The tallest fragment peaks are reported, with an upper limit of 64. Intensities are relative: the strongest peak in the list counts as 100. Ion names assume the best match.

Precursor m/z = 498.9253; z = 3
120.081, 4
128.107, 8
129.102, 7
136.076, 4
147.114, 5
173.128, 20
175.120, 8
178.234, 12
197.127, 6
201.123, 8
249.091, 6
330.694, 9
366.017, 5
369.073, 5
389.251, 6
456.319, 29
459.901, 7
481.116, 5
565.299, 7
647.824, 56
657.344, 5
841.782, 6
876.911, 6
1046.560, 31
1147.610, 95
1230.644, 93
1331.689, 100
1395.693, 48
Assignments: 173.128: a2; 175.120: y1; 201.123: b2; 249.091: internal TM(+15.99); 330.694: y5++; 389.251: y3; 565.299: y10-H2O++; 647.824: y11++; 1046.560: y9; 1147.610: y10; 1230.644: y11-CH4SO; 1331.689: y12-CH4SO; 1395.693: y12
Likeliest peptide: VTM(+15.99)TTGLDRDTIR, near certain, 99%
Theoretical neutral mass: 1493.7508 Da
Intensity explained: 81%
Neutral mass: 1493.754 Da
Order taken from the database: T5-D8, R9-D10, T11-I12

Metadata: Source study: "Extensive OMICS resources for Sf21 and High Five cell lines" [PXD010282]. Species listed for the study: Spodoptera frugiperda and Trichoplusia ni. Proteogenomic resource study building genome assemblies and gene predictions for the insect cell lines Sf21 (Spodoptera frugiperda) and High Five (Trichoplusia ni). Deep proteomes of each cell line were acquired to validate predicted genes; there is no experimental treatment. Proteins were digested with trypsin. Charge deconvolution was applied to those fragments whose charge was readable.